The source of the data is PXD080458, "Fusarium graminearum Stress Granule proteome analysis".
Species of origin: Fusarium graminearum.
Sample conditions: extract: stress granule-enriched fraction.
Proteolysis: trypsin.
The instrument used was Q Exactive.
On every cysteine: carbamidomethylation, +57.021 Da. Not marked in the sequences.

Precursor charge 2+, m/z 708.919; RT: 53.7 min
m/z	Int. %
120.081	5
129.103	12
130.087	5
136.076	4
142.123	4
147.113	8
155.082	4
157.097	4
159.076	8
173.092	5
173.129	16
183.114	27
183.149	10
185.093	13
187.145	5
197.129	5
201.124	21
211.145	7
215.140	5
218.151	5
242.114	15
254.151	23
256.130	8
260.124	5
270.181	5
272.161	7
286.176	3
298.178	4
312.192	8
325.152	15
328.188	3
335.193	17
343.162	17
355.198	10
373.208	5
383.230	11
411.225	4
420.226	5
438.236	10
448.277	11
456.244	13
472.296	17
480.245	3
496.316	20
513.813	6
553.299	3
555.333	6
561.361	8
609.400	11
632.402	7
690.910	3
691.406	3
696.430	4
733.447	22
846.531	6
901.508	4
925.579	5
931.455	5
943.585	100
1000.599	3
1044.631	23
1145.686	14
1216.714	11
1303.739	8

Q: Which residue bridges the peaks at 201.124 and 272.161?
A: Delta = 71.037; match: alanine (A) (residue mass 71.037).

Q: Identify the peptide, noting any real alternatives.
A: ISATTPITALISTK
Confidence in the match: 0.99
Alternative assignments: none

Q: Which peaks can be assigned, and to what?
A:
mz,ion
129.103,y1-H2O
130.087,y1-NH3
147.113,y1
155.082,int. AT-H2O
159.076,int. SA
173.092,int. AT
173.129,a2
183.114,b2-H2O
183.149,int. PI-CO
187.145,int. IT-CO
197.129,int. IT-H2O
201.124,b2
211.145,int. PI
215.140,int. IT
242.114,int. SAT-H2O
254.151,b3-H2O
260.124,int. SAT
272.161,b3
286.176,int. ITA
312.192,int. TPI
335.193,y3
355.198,b4-H2O
373.208,b4
383.230,int. PITA
448.277,y4
456.244,b5-H2O
472.296,y9++
496.316,int. PITAL
513.813,y10-H2O++
553.299,b6-H2O
561.361,y5
609.400,int. PITALI
632.402,y6
733.447,y7
846.531,y8
925.579,y9-H2O
943.585,y9
1044.631,y10
1145.686,y11
1216.714,y12
1303.739,y13

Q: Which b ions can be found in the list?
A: b2, b3 and b4.